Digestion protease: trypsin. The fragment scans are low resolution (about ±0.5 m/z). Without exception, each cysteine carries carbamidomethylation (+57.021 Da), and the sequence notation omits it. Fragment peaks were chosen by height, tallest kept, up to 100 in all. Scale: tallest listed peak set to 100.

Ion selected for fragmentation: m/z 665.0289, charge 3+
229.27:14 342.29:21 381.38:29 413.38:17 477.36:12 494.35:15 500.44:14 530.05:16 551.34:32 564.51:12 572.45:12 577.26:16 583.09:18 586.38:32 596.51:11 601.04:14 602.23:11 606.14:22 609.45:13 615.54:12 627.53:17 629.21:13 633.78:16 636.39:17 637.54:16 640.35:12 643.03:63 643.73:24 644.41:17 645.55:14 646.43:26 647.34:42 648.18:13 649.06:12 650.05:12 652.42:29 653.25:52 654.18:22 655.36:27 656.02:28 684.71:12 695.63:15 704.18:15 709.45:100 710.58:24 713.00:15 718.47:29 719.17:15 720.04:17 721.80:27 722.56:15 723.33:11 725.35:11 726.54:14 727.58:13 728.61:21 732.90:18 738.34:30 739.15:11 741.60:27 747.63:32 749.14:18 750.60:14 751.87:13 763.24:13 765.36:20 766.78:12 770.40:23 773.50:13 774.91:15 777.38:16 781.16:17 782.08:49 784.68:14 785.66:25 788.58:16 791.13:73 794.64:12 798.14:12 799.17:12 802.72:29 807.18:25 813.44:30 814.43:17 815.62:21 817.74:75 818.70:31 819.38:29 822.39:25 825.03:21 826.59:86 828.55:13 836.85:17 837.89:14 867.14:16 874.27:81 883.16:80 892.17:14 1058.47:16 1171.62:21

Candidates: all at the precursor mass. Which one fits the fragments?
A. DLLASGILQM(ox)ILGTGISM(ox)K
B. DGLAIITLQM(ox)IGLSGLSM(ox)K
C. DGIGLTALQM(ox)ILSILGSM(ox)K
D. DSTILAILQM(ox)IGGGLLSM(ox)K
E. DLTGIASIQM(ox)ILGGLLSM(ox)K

A fits best. b and y ions with a match: 18 for A, 8 for B, 5 for C, 8 for D and 7 for E.

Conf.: high, 99%
Peak annotations: 381.38 is y(3), 494.35 is y(4), 551.34 is y(5), 652.42 is y(6), 709.45 is y(7), 822.39 is y(8), 606.14 is y(11)++, 719.17 is y(13)++, 747.63 is y(14)++, 791.13 is y(15)++, 826.59 is y(16)++, 883.16 is y(17)++, 229.27 is b(2), 342.29 is b(3), 413.38 is b(4), 500.44 is b(5), 530.05 is b(10)++, 1171.62 is b(11), 586.38 is b(11)++, 643.03 is b(12)++, 750.60 is b(15)++, 807.18 is b(16)++, 710.58 is y(7) iso1